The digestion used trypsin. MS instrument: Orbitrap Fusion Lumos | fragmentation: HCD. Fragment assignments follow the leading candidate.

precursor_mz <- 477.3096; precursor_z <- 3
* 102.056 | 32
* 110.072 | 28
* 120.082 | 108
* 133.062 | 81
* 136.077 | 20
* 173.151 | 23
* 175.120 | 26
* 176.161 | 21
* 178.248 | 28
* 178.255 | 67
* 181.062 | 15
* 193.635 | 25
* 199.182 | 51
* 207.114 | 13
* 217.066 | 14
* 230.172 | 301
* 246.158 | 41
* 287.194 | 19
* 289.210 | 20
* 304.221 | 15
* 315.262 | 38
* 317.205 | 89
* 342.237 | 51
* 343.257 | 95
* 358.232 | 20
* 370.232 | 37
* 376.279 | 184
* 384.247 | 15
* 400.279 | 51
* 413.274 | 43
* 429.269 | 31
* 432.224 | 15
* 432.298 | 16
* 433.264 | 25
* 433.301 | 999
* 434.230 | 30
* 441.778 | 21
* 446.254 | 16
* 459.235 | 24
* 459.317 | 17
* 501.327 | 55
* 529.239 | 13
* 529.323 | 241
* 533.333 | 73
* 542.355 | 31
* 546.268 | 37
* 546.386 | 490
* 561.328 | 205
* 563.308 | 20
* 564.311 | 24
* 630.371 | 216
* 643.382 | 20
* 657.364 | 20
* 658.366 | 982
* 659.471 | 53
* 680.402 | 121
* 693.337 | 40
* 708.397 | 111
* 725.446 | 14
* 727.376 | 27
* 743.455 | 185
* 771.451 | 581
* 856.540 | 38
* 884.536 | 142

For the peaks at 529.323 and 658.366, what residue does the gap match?
The distance between the peaks is 129.043, which fits the residue mass of glutamate (E), 129.043.

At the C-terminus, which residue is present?
Lysine [K].

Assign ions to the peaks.
376.279 [y1 +K[TMT6plex]]; 433.301 [y2 +G]; 546.386 [y3 +L]; 659.471 [y4 +L]; 343.257 [b1 +[TMT6plex]-L]; 400.279 [b2 +G]; 529.323 [b3 +E]; 658.366 [b4 +E]; 771.451 [b5 +L]; 884.536 [b6 +L]; 315.262 [a1]; 501.327 [a3]; 630.371 [a4]; 743.455 [a5]; 856.540 [a6]; 102.056 [imm E]; 230.172 [whole tag]

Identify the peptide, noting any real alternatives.
[TMT6plex]-LGEELLLGK[TMT6plex]
Confidence: 99%
Other candidates: none

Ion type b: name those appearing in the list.
b1, b2, b3, b4, b5 and b6.

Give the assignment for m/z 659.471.
The identity of the m/z 659.471 peak is y4: the last 4 residues (LLGK), charge 1+.

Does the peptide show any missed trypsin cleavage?
None were missed.

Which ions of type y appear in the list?
y1, y2, y3 and y4.